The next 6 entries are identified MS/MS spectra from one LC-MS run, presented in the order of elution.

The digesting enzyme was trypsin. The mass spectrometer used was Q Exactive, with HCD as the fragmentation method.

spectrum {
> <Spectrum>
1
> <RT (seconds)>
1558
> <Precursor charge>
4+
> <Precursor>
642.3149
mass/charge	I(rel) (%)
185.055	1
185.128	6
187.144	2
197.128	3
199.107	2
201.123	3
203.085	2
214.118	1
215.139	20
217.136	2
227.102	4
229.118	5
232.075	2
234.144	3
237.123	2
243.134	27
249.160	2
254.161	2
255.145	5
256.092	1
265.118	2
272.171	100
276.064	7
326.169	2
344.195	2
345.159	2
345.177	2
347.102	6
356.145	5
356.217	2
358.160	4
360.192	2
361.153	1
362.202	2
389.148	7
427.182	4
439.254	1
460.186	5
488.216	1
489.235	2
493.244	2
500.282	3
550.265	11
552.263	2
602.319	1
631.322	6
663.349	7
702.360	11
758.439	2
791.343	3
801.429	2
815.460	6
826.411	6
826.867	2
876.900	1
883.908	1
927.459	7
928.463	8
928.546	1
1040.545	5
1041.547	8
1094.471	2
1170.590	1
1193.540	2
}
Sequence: IAC[Carbamidomethyl]DLVDEGHKTPEEAVAMIDPR (good)
Marked peaks: b2 = 185.128, y2-H2O = 254.161, y2-NH3 = 255.145, y2 = 272.171, internal IDP = 326.169, b3 = 345.159, internal AC[Carbamidomethyl]D = 347.102, internal PEE = 356.145, internal C[Carbamidomethyl]DL = 389.148, internal PEEA = 427.182, b4 = 460.186, internal C[Carbamidomethyl]DLV = 488.216, y4 = 500.282, y5 = 631.322, y6 = 702.360, y7 = 801.429
Further peaks fit a co-eluting peptide: LEITYIGMQSK, 2+, precursor 641.84. Ions: y2 = 234.144, b2 = 243.134, b3 = 356.217, y3 = 362.202, y4 = 493.244, y5 = 550.265, y6 = 663.349, y7 = 826.411, y8 = 927.459, y9 = 1040.545

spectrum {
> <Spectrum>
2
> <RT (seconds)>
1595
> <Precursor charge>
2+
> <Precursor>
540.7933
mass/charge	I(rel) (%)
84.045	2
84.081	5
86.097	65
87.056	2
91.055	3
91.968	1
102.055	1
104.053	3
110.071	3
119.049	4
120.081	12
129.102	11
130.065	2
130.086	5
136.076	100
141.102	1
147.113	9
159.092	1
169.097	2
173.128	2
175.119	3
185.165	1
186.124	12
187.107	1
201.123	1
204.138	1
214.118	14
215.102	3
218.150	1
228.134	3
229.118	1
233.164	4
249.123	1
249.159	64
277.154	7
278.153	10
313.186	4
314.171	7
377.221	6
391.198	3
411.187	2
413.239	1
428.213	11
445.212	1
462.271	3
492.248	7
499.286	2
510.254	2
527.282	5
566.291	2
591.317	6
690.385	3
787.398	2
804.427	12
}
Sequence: YINVVDVMK (firm)
Marked peaks: imm K-NH3 = 84.081, imm L/I = 86.097, imm N = 87.056, imm M = 104.053, y1-H2O = 129.102, y1-NH3 = 130.086, imm Y = 136.076, y1 = 147.113, internal NV-CO = 186.124, internal VD-CO = 187.107, internal NV = 214.118, internal VD = 215.102, internal IN = 228.134, a2 = 249.159, b2 = 277.154, y2 = 278.153, internal NVV = 313.186, internal VVD = 314.171, y3 = 377.221, b3 = 391.198, internal VVDV = 413.239, internal NVVD = 428.213, internal VDVM = 445.212, y4 = 492.248, y5 = 591.317, y6 = 690.385, y7-NH3 = 787.398, y7 = 804.427

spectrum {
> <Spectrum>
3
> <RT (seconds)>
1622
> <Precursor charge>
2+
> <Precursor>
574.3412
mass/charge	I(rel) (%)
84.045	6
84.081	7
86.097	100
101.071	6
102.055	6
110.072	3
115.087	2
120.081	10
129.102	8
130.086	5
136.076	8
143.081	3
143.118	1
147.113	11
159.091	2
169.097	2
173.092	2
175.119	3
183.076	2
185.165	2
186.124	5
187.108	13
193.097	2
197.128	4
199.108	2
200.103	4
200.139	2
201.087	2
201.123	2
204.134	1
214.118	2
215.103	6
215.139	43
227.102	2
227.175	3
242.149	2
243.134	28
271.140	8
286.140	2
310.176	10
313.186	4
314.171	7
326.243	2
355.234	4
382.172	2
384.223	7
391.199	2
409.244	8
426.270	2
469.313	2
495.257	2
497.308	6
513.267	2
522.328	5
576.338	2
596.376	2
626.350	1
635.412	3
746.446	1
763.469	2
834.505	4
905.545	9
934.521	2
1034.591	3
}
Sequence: IEAAQLLVYK (firm)
Marked peaks: imm E-H2O = 84.045, imm K-NH3 = 84.081, imm L/I = 86.097, imm Q = 101.071, imm E = 102.055, internal AA-CO = 115.087, y1-H2O = 129.102, y1-NH3 = 130.086, imm Y = 136.076, internal AA = 143.081, y1 = 147.113, internal EA-CO = 173.092, internal EA-H2O = 183.076, internal AQ = 200.103, internal EA = 201.087, a2 = 215.139, internal LL = 227.175, internal QL = 242.149, b2 = 243.134, internal AAQ = 271.140, y2 = 310.176, internal AQL = 313.186, b3 = 314.171, internal LLV = 326.243, internal QLL = 355.234, internal AAQL = 384.223, y3 = 409.244, internal AQLL = 426.270, b5-H2O = 495.257, b5 = 513.267, y4 = 522.328, b6 = 626.350, y5 = 635.412, y6-NH3 = 746.446, y6 = 763.469, y7 = 834.505, y8 = 905.545, y9 = 1034.591

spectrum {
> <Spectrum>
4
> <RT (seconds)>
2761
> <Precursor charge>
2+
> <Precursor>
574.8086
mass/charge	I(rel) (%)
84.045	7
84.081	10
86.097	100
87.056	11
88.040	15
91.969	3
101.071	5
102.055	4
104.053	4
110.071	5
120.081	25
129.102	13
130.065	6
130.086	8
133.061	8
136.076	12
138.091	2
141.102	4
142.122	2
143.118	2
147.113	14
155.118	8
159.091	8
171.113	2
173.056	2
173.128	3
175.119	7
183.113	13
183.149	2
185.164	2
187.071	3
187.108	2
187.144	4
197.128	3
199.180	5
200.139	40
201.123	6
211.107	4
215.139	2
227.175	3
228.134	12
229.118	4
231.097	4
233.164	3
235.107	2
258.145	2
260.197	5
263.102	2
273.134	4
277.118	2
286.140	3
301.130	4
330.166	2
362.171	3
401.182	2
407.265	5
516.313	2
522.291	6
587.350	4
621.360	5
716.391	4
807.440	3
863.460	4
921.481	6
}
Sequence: NLNWVDFLK (firm)
Marked peaks: imm K-NH3 = 84.081, imm L/I = 86.097, a1 = 87.056, imm D = 88.040, imm F = 120.081, y1-H2O = 129.102, y1-NH3 = 130.086, y1 = 147.113, imm W = 159.091, a2 = 200.139, b2-NH3 = 211.107, b2 = 228.134, internal DF-CO = 235.107, y2 = 260.197, internal DF = 263.102, internal NW-CO = 273.134, internal NW = 301.130, internal VDF = 362.171, internal WVD = 401.182, y3 = 407.265, y4 = 522.291, y5 = 621.360, y6 = 807.440, y7 = 921.481

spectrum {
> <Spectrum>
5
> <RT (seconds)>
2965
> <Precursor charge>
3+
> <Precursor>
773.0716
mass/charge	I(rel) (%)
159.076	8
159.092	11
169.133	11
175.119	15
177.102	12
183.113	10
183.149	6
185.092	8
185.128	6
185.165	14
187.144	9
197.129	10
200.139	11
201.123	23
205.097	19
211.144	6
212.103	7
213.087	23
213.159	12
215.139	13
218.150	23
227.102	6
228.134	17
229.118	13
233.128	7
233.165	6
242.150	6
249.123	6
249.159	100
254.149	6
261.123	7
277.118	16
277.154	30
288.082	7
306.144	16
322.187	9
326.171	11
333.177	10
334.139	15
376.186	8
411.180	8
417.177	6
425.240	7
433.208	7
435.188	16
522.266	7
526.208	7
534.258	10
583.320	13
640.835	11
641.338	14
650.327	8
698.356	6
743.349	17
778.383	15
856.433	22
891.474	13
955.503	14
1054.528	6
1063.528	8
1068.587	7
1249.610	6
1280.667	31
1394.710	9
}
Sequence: YLTGFEVLNPDLVIC[Carbamidomethyl]HLDAK (firm)
Marked peaks: y2-H2O = 200.139, y2-NH3 = 201.123, y2 = 218.150, a2 = 249.159, b2 = 277.154, internal TGF = 306.144, internal PDL = 326.171, y3 = 333.177, internal GFE = 334.139, internal FEV = 376.186, internal IC[Carbamidomethyl]H = 411.180, internal PDLV = 425.240, internal GFEV = 433.208, internal TGFE = 435.188, internal C[Carbamidomethyl]HLD = 526.208, y5 = 583.320, y11 2+ = 640.835, y11 2+ 13C = 641.338, internal PDLVIC[Carbamidomethyl] = 698.356, y6 = 743.349, y7 = 856.433, y8 = 955.503, y9 = 1068.587, b11 = 1249.610, y11 = 1280.667, y12 = 1394.710

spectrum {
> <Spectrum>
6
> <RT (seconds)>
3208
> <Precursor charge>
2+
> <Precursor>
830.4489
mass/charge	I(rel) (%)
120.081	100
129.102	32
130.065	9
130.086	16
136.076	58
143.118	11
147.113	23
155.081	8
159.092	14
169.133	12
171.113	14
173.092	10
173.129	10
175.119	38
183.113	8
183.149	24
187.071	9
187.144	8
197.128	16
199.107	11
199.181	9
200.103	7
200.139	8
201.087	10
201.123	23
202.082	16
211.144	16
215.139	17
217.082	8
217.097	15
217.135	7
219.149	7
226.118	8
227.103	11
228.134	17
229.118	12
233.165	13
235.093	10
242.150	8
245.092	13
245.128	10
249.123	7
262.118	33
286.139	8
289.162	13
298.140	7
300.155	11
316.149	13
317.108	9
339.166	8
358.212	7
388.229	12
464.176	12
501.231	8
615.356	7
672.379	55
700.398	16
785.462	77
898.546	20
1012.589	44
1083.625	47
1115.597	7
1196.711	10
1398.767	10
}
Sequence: FNSDLANILGNLVNR (firm)
Marked peaks: imm F = 120.081, internal LG-CO = 143.118, internal LG = 171.113, y1 = 175.119, internal NI-CO = 200.139, internal DL-CO = 201.123, internal NS = 202.082, internal NI = 228.134, internal DL = 229.118, b2-NH3 = 245.092, b2 = 262.118, y2 = 289.162, internal SDL-H2O = 298.140, internal DLA = 300.155, internal SDL = 316.149, internal NSD = 317.108, y3 = 388.229, b4 = 464.176, y5 = 615.356, y6 = 672.379, y7 = 785.462, y8 = 898.546, y9 = 1012.589, y10 = 1083.625, y11 = 1196.711, y13 = 1398.767